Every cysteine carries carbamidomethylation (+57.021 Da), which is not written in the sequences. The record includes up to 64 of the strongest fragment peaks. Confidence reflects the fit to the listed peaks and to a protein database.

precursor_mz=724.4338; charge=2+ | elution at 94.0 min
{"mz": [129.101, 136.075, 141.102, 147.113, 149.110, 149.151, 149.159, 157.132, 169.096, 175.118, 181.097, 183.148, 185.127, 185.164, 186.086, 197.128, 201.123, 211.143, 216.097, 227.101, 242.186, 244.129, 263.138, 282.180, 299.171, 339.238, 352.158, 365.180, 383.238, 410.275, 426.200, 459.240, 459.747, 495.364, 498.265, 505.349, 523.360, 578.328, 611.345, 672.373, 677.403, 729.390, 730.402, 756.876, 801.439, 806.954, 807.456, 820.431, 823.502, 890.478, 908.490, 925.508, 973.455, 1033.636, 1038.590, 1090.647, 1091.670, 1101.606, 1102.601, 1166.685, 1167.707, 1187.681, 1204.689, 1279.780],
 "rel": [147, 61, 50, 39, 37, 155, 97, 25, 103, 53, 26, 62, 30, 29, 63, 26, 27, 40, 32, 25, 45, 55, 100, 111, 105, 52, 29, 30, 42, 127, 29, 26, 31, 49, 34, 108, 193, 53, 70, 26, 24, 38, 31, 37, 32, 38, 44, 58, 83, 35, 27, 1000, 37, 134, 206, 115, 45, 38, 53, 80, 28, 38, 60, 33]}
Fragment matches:
y1	175.12
y6	672.37
y7	729.39
y9	925.51
y10	1038.59
y11	1166.69
y12	1279.78
b2	169.10
b3	282.18
b4	410.28
b5	523.36
y9-NH3	908.49
b5-H2O	505.35
a2	141.10
a5	495.36
internal-PI-CO	183.15
internal-PV	197.13
internal-PI	211.14
internal-PE	227.10
internal-IK	242.19
internal-PIK	339.24
Proposed sequence: APIKIPVGPETLGR
Match probability: 99%
Modified residues: none; Molecular formula: C66H114N18O18; Calculated monoisotopic mass: 1446.8558 Da; Intensity explained: 52%; Bonds covered: 7 of 13; From protein: ATP synthase F(1) complex subunit beta, mitochondrial (ATP5F1B, P06576); Measured neutral mass: 1446.853 Da; Cleavage: one end was not made by the enzyme; Residues whose order the peaks leave open: A1-P2, P6-V7, P9-G13

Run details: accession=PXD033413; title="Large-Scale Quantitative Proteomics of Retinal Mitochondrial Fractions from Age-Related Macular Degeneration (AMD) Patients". organism=Homo sapiens. Sample details: material: retinal pigment epithelium, organelle-enriched fraction; clinical group: no AMD (Minnesota Grading System stage 1). Enzymatic digestion was performed using trypsin. Acquisition instrument: Orbitrap Fusion Lumos.